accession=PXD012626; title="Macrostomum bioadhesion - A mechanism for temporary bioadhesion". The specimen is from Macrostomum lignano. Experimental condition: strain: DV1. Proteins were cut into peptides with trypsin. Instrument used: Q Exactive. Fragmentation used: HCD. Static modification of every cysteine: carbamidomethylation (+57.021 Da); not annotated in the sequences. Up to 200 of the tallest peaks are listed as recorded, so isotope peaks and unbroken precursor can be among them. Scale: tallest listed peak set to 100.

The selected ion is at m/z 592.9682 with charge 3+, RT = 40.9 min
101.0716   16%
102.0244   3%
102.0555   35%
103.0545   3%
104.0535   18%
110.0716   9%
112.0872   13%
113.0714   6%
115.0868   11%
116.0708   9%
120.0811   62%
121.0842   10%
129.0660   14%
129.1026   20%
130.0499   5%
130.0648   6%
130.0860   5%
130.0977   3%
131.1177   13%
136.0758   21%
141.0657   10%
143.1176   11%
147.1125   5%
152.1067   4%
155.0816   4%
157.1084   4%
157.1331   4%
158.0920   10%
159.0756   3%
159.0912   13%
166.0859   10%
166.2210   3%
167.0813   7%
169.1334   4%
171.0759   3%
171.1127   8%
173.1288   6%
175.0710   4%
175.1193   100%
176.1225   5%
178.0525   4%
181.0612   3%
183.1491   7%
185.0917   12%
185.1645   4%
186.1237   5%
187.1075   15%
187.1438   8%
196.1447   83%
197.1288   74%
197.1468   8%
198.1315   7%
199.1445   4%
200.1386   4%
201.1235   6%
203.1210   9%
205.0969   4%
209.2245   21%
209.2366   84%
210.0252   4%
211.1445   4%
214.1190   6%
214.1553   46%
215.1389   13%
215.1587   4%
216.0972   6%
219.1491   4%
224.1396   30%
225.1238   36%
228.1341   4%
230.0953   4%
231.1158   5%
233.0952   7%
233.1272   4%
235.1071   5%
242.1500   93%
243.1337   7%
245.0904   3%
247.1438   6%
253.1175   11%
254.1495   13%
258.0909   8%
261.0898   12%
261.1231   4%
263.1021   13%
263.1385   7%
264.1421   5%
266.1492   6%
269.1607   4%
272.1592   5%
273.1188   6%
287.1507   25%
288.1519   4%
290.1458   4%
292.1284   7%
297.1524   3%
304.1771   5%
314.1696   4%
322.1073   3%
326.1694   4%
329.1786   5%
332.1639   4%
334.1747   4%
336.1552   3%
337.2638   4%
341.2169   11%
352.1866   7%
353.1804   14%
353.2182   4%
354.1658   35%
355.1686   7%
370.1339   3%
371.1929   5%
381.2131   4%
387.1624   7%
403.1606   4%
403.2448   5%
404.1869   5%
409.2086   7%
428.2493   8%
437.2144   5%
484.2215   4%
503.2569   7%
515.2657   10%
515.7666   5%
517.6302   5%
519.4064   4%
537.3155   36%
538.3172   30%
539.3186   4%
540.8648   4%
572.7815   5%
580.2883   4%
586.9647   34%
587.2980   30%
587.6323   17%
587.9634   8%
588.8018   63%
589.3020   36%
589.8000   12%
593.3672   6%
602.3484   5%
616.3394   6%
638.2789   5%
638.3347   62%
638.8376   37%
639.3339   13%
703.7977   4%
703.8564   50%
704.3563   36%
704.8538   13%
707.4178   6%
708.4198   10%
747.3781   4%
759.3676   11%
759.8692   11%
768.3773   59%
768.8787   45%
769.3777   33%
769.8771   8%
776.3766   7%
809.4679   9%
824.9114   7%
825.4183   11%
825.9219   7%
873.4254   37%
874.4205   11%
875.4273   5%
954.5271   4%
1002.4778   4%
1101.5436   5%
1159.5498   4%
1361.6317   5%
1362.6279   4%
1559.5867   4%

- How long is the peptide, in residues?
  14 residues in total.

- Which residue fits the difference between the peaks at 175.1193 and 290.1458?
  Here the gap is 115.0265, a match for aspartate (D) with its residue mass of 115.0269.

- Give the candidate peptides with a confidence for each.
  QLEMVFRPCIVNDR, 99%

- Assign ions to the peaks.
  [(175.12, "y1"), (242.15, "b2"), (588.80, "y9^2+"), (638.33, "y10^2+"), (120.08, "Imm-F"), (768.38, "y12^2+"), (703.86, "y11^2+"), (214.16, "a2"), (768.88, "y12^2+ isotope"), (638.84, "y10^2+ isotope"), (873.43, "y7"), (704.36, "y11^2+ isotope"), (589.30, "y9^2+ isotope"), (225.12, "b2-17"), (102.06, "Imm-E"), (354.17, "b3-17"), (586.96, "precursor-18^3+"), (769.38, "y12^2+ 2nd isotope"), (224.14, "b2-18"), (587.30, "precursor-18^3+ isotope"), (104.05, "Imm-M"), (587.63, "precursor-18^3+ 2nd isotope"), (101.07, "a1"), (353.18, "b3-18"), (639.33, "y10^2+ 2nd isotope"), (704.85, "y11^2+ 2nd isotope"), (112.09, "Imm-R-17"), (215.14, "internal-LE-28"), (589.80, "y9^2+ 2nd isotope"), (261.09, "internal-EM"), (759.37, "y12-18^2+"), (759.87, "y12-18^2+ isotope"), (825.42, "y13^2+ isotope"), (121.08, "Imm-F isotope"), (515.27, "y8^2+"), (158.09, "y1-17"), (203.12, "internal-MV-28"), (587.96, "precursor-18^3+ 3rd isotope"), (769.88, "y12^2+ 3rd isotope"), (258.09, "internal-PC"), (243.13, "internal-LE"), (233.10, "internal-EM-28"), (825.92, "y13^2+ 2nd isotope"), (824.91, "y13^2+"), (355.17, "b3-17 isotope"), (776.38, "y6"), (387.16, "y3-17"), (503.26, "y4"), (273.12, "y2-17"), (214.12, "internal-VN"), (247.14, "internal-VF"), (616.34, "y5"), (304.18, "internal-FR"), (437.21, "y7^2+"), (186.12, "internal-VN-28"), (371.19, "b3"), (176.12, "y1 isotope"), (515.77, "y8^2+ isotope"), (403.24, "internal-VFR"), (231.12, "internal-MV"), (404.19, "y3"), (219.15, "internal-VF-28"), (484.22, "b4-18"), (157.11, "y1-18"), (215.16, "a2 isotope"), (230.10, "internal-PC-28"), (290.15, "y2"), (580.29, "y9-17^2+")]

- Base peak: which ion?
  The identity of the m/z 175.1193 peak is y1: the last residue (R), charge 1+.

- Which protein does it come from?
  Uncharacterized protein (BOX15_Mlig032223g1, A0A267FXT4), residues 34 to 47 (other genes whose proteins hold it: 1).

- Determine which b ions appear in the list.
  b2 and b3.

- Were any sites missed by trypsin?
  Zero.